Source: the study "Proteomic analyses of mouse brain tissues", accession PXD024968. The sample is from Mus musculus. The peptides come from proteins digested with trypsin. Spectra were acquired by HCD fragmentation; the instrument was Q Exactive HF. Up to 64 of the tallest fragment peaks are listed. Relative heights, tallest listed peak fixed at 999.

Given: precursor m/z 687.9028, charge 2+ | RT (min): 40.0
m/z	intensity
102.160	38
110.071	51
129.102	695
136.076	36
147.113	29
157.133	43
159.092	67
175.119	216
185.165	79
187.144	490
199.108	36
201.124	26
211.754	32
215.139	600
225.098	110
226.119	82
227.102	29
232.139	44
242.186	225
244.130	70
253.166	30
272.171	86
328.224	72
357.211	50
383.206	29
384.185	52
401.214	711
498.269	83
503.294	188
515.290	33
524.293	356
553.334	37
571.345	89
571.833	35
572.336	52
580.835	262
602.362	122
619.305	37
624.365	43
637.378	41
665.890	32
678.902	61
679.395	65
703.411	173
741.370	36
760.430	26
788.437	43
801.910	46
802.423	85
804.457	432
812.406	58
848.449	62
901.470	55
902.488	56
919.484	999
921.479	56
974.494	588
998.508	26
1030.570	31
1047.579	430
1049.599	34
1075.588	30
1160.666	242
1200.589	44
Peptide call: TLLKDTTVTGLGR
Reliability: 99%
Modifications: none | Chemical formula: C59H107N17O20 | Theoretical neutral mass: 1373.7878 Da | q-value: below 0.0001 | Source protein: Trifunctional enzyme subunit alpha, mitochondrial (Hadha, Q8BMS1) | Taxon: Mus musculus
Peak annotations: y1 175.119, a2 187.144, internal TV 201.124, b2 215.139, y2 232.139, internal LK 242.186, internal KD 244.130, b3 328.224, internal LKD 357.211, y5 503.294, y10-H2O++ 515.290, y10++ 524.293, b5-H2O 553.334, b5 571.345, y11-H2O++ 571.833, b11++ 572.336, y11++ 580.835, y6 602.362, y12++ 637.378, prec-H2O++ 678.902, y7 703.411, y8 804.457, y9-H2O 901.470, y9 919.484, b10 1030.570, y10 1047.579, y11 1160.666